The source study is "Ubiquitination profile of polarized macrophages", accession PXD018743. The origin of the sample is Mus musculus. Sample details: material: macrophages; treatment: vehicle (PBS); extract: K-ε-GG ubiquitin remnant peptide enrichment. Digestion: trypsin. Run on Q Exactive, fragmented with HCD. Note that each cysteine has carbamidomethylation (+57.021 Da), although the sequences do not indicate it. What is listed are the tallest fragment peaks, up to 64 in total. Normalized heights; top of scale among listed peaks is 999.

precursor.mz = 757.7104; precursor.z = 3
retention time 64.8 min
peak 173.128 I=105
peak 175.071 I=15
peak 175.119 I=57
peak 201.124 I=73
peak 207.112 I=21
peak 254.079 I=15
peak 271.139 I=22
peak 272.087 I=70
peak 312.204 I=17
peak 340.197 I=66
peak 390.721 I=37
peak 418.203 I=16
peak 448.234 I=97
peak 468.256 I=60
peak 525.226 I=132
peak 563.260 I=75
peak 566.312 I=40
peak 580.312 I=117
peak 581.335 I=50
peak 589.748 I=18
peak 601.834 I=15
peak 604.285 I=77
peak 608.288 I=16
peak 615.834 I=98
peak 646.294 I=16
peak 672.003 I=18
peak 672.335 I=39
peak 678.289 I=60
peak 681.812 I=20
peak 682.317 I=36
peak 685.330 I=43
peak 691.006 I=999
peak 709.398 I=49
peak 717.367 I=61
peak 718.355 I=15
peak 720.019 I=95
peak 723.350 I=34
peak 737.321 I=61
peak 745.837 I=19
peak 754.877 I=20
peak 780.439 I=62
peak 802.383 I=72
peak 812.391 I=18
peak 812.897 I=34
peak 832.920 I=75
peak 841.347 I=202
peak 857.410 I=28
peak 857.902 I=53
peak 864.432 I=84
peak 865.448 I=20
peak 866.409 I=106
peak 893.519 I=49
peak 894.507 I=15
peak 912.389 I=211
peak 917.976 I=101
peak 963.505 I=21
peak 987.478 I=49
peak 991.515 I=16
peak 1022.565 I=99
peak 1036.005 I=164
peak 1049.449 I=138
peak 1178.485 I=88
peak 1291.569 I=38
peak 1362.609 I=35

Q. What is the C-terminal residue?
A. Arginine, symbol R.

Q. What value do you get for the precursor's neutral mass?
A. In daltons, 2270.109, from (m/z − 1.00728) × 3.

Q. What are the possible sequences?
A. {"LSPK(+114.04)QIQALEHAYDDLCR": "99%"}

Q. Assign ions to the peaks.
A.
* 173.128 = a2+
* 175.119 = y1+
* 201.124 = b2+
* 312.204 = int PK(+114.04)-CO
* 340.197 = int PK(+114.04)
* 448.234 = y3+
* 468.256 = int PK(+114.04)Q
* 525.226 = y8++
* 563.260 = y4+
* 589.748 = y9++
* 646.294 = y10++
* 678.289 = y5+
* 681.812 = y11++
* 691.006 = y16+++
* 709.398 = int PK(+114.04)QIQ
* 720.019 = y17+++
* 737.321 = y12-NH3++
* 745.837 = y12++
* 780.439 = int PK(+114.04)QIQA
* 802.383 = y13++
* 841.347 = y6+
* 857.410 = y14-H2O++
* 857.902 = y14-NH3++
* 866.409 = y14++
* 912.389 = y7+
* 987.478 = y15++
* 1036.005 = y16++
* 1049.449 = y8+
* 1178.485 = y9+
* 1291.569 = y10+
* 1362.609 = y11+